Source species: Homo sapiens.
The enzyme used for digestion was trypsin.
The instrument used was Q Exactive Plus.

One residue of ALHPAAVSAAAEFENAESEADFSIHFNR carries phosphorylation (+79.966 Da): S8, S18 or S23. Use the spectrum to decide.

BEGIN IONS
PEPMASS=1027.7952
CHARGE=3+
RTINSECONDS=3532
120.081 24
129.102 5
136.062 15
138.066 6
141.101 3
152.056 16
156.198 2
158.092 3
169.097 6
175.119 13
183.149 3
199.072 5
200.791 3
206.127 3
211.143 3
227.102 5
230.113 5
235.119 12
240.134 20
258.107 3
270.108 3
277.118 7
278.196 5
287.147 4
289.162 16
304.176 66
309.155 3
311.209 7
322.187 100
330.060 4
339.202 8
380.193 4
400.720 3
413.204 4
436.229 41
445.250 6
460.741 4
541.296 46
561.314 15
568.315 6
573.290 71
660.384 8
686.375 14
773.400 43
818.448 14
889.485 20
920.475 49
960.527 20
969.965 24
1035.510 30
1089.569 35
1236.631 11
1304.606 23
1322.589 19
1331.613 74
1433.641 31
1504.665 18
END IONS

With the modification on S18 there is a fit to y6 at 773.400, y7 at 920.475 and y8 at 1035.510; with it on S23 there is not. Compatible with b10 at 889.485, b11 at 960.527 and b12 at 1089.569: S18. Not compatible: S8. The site turns out to be S18: ALHPAAVSAAAEFENAES(+79.97)EADFSIHFNR.

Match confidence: 99%
What each peak is: [(120.081, "imm F"), (141.101, "internal PA-CO"), (158.092, "y1-NH3"), (169.097, "internal PA"), (175.119, "y1"), (230.113, "internal SAA"), (235.119, "internal HP"), (240.134, "internal PAA"), (277.118, "internal EF"), (287.147, "y4++"), (289.162, "y2"), (304.176, "b3-H2O"), (322.187, "b3"), (339.202, "internal PAAV"), (400.720, "b9-H2O++"), (436.229, "y3"), (445.250, "b10++"), (460.741, "y7++"), (561.314, "b6"), (573.290, "y4"), (660.384, "b7"), (686.375, "y5"), (773.400, "y6"), (818.448, "b9"), (889.485, "b10"), (920.475, "y7"), (960.527, "b11"), (1035.510, "y8"), (1089.569, "b12"), (1236.631, "b13"), (1304.606, "y11-H3PO4"), (1331.613, "y25-H3PO4++"), (1433.641, "y12-H3PO4"), (1504.665, "y13-H3PO4")]